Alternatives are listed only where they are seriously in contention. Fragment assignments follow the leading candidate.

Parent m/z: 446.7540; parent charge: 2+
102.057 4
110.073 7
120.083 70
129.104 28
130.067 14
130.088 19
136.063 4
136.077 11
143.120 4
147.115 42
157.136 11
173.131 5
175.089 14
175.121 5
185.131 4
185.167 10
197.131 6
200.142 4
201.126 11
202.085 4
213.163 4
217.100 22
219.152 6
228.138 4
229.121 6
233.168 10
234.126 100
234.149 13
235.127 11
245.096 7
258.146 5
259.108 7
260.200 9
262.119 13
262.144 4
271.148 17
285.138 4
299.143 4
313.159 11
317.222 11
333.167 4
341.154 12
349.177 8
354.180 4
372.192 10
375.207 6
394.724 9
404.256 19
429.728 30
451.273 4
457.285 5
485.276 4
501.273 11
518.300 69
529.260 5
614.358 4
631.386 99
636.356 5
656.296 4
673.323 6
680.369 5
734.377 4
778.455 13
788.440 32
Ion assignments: a2 at 234.126, y6 at 631.386, imm F at 120.083, y5 at 518.300, y1 at 147.115, y1-H2O at 129.104, y1-NH3 at 130.088, y4 at 404.256, b2 at 262.119, y7 at 778.455, y5-NH3 at 501.273, y3 at 317.222, internal-LNSG at 372.192, y2 at 260.200, internal-NSG at 259.108, b2-NH3 at 245.096, b3 at 375.207, internal-SGI at 258.146, internal-NS at 202.085, internal-LN-CO at 200.142, y6-NH3 at 614.358, internal-LN at 228.138
Rank 1: NFLNSGIK, 99%
PTMs: none; Calculated mass: 891.4814 Da; Mass error: +13.5 ppm; Matched intensity: 61%; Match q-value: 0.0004; Measured neutral mass: 891.493 Da

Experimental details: Conditions of this sample: material: bacterial cells; medium: meat simulation medium; time: exponential growth phase. The digesting enzyme was trypsin. Instrument used: Q Exactive HF-X. Fragmentation used: HCD.